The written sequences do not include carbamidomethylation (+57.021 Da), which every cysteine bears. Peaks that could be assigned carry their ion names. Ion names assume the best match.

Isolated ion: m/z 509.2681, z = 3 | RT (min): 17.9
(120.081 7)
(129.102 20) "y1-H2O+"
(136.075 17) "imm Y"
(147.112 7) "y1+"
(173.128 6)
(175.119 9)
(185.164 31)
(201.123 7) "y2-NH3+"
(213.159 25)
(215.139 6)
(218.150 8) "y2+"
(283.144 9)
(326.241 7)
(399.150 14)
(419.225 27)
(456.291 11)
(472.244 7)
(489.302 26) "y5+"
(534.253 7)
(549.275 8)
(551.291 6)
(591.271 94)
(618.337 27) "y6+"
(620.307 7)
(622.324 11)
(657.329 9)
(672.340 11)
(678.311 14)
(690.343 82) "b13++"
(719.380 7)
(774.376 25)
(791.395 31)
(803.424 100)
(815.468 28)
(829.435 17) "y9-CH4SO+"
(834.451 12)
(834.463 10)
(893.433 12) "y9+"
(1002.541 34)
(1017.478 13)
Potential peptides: {"VKELYGM[+15.9949]AESALAK": "90%"}
Mods: oxidation on M7
Formula: C67H112N16O22S
Error: -2.2 ppm
Matched intensity: 27%
Source protein: Uncharacterized protein (CHLRE_12g549350v5, A0A2K3D6A0)
Taxon: Chlamydomonas reinhardtii
Observed mass: 1524.782 Da
Order not shown by the fragments: V1-Y5, G6-A8, S10-L12

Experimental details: The sample was obtained from Chlamydomonas reinhardtii. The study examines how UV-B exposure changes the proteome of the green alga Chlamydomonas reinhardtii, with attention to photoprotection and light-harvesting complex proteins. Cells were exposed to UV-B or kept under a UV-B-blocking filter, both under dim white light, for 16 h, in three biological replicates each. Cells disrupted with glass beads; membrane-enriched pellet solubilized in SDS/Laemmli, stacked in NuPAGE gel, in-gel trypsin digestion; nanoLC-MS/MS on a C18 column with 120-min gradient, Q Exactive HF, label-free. Enzyme used for proteolysis: trypsin. The mass spectrometer used for acquisition was Q Exactive HF.